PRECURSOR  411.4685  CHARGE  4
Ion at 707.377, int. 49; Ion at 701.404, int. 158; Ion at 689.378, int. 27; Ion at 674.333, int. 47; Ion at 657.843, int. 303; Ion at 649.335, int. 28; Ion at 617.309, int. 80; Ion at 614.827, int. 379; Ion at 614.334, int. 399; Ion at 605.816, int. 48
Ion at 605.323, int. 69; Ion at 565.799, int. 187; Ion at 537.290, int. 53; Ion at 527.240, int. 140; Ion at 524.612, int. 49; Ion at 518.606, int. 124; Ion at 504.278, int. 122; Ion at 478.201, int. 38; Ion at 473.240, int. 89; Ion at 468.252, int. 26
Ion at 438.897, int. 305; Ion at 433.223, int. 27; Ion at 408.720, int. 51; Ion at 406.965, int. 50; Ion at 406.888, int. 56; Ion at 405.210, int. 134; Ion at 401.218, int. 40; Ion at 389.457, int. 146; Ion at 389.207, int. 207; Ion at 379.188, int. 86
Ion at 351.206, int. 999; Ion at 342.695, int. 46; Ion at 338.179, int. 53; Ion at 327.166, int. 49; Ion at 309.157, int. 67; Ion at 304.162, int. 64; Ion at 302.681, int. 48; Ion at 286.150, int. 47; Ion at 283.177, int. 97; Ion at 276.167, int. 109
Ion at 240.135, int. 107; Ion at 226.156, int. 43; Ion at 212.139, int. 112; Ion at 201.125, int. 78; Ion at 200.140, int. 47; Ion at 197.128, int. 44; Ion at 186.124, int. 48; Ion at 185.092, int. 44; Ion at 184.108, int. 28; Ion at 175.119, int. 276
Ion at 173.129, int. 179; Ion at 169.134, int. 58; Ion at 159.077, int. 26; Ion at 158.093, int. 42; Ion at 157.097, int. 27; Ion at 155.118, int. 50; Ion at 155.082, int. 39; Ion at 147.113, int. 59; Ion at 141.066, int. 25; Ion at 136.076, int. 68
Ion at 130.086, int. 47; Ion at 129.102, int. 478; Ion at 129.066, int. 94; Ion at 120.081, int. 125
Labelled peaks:
mz,ion
351.206,y6(2+)
438.897,y12(3+)
657.843,y12(2+)
175.119,y1
565.799,y10(2+)
173.129,int. TV-28
701.404,y6
405.210,b9-18(2+)
283.177,int. PGK
129.066,b2
473.240,y8(2+)
201.125,int. TV
605.323,y11-18(2+)
169.134,int. PV-28
537.290,y9(2+)
408.720,y7(2+)
406.965,p-18(4+)
524.612,y15(3+)
707.377,y13(2+)
302.681,y5(2+)
605.816,y11-17(2+)
186.124,int. GK
342.695,y6-17(2+)
197.128,int. PV
185.092,int. SP
158.093,y1-17
155.082,int. PG
649.335,y12-17(2+)
157.097,int. SP-28
159.077,int. GT
141.066,int. GT-18
Potential peptides:
- AGTVSPGKEDPVSSRR (prob. 99%)
Elemental formula: C67H115N23O25 | Precursor error: +0.9 ppm | Bond coverage: 11 of 15 | Species: Homo sapiens | Order not shown by the fragments: S5-P6, V12-R15

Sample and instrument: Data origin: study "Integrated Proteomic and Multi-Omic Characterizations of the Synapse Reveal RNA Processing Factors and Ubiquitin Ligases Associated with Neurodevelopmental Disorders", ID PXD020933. Species listed for the study: Homo sapiens and Mus musculus. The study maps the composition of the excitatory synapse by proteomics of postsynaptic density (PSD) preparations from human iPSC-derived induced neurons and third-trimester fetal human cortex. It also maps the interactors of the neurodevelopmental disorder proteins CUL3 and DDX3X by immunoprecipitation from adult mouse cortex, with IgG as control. The sample: strain: hiPSC-derived induced neurons; material: induced neurons; time: 3 weeks; extract: postsynaptic density fraction. Proteins were cut into peptides with trypsin. Mass spectrometer Q Exactive, fragmentation HCD.